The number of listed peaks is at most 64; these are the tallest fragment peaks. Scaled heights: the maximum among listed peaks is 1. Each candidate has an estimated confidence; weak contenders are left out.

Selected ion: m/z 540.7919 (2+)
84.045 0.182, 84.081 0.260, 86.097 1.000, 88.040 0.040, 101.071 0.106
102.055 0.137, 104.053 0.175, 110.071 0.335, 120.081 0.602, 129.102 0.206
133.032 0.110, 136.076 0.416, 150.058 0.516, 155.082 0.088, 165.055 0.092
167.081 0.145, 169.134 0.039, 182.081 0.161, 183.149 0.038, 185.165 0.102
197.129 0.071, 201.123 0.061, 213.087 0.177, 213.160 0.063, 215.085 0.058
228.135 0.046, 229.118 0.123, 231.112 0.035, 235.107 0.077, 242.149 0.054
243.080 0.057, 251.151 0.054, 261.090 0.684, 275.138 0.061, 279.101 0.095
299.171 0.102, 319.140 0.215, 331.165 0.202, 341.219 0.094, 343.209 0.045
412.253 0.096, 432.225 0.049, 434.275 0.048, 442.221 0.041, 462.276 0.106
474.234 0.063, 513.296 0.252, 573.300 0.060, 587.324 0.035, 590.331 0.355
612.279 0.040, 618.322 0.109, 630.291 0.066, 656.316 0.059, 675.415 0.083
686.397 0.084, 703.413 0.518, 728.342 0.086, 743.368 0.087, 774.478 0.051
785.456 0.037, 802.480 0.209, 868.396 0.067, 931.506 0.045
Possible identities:
1. KYAVQLVEM (0.99)
Mass error: +0.7 ppm; Matched intensity: 59%; Source protein: Lon protease homolog 2, peroxisomal (LONP2, Q86WA8); Species: Homo sapiens; Observed mass: 1079.569 Da
Ion assignments:
150.058	y1
279.101	y2
590.331	b5
703.413	b6
802.480	b7
261.090	y2-H2O
275.138	b2-NH3
573.300	b5-NH3
343.209	b6-H2O(2+)
785.456	b7-NH3
675.415	a6
185.165	int(LV-CO)
201.123	int(VE-CO)
213.160	int(LV)
228.135	int(VQ)
229.118	int(VE)
235.107	int(YA)
242.149	int(QL)
299.171	int(AVQ)
341.219	int(VQL)
412.253	int(AVQL)
84.045	immonium E-H2O
84.081	immonium K-NH3
86.097	immonium L/I
101.071	immonium Q
102.055	immonium E
104.053	immonium M
136.076	immonium Y

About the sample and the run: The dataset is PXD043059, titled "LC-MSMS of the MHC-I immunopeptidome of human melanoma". Sample origin: Homo sapiens. The sample: extract: MHC class I immunoprecipitated peptides. These are peptides measured without any protease digest. MS used: orbitrap.